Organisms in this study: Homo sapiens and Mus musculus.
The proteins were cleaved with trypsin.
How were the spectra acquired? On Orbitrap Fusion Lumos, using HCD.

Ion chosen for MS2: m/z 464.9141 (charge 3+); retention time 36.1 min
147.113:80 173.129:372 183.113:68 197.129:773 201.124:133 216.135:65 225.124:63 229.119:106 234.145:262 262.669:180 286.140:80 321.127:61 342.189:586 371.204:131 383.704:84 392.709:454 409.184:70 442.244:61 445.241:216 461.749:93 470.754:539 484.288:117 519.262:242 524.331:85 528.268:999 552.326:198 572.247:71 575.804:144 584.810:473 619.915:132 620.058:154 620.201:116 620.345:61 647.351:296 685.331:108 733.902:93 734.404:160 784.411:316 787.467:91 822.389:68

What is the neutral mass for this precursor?
1391.720 Da. Working: subtract the proton mass 1.00728 from the m/z, then multiply by 3.

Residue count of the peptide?
Number of residues: 12.

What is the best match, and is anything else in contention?
[Gln->pyro-Glu]-QILDGVHYLHSK
Chance of being right: 0.99

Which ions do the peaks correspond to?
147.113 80 y1
173.129 372 ?
183.113 68 ?
197.129 773 a2
201.124 133 int. LD-28
216.135 65 y2-18
225.124 63 b2
229.119 106 int. LD
234.145 262 y2
262.669 180 ?
286.140 80 int. LDG
321.127 61 ?
342.189 586 ?
371.204 131 y3
383.704 84 y6-18^2
392.709 454 y6^2
409.184 70 int. DGVH
442.244 61 y7^2
445.241 216 ?
461.749 93 y8-18^2
470.754 539 y8^2
484.288 117 y4
519.262 242 y9-18^2
524.331 85 ?
528.268 999 y9^2
552.326 198 ?
572.247 71 ?
575.804 144 y10-18^2
584.810 473 y10^2
619.915 132 ?
620.058 154 ?
620.201 116 ?
620.345 61 ?
647.351 296 y5
685.331 108 ?
733.902 93 ?
734.404 160 ?
784.411 316 y6
787.467 91 ?
822.389 68 ?